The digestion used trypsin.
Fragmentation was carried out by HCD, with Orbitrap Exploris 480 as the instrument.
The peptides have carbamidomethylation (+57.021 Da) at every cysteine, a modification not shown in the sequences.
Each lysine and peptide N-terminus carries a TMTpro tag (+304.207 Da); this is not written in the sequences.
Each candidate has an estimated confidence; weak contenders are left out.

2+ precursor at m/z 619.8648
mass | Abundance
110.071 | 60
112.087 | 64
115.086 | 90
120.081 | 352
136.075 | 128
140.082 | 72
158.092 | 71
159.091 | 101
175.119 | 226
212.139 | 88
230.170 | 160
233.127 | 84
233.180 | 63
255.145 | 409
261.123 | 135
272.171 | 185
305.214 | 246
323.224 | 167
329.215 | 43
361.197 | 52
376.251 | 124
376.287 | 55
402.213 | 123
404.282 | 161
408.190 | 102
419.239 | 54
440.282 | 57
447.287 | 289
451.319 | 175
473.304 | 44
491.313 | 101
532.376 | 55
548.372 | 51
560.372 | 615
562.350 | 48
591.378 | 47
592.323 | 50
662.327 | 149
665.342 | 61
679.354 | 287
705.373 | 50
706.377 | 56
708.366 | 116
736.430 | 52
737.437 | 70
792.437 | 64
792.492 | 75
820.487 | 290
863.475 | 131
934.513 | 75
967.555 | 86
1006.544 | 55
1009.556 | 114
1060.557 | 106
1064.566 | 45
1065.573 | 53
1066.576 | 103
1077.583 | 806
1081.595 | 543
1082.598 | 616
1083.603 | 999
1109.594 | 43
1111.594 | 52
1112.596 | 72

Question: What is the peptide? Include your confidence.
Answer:
- AALPYFPR	99%

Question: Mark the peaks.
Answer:
112.087	R-NH3 immonium
120.081	F immonium
136.075	Y immonium
158.092	y1-NH3
175.119	y1
255.145	y2-NH3
272.171	y2
305.214	intact tag
376.251	b1
402.213	y3-NH3
408.190	internal-PYF
419.239	y3
447.287	b2
532.376	a3
560.372	b3
662.327	y5-NH3
679.354	y5
792.437	y6
792.492	a5
820.487	b5
863.475	y7
967.555	b6

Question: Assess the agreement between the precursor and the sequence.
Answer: +0.5 ppm, based on a calculated m/z of 619.8645.

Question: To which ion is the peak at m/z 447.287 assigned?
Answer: The identity of the m/z 447.287 peak is b2: the first 2 residues (AA), charge 1+.

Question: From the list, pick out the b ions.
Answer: b1, b2, b3, b5 and b6.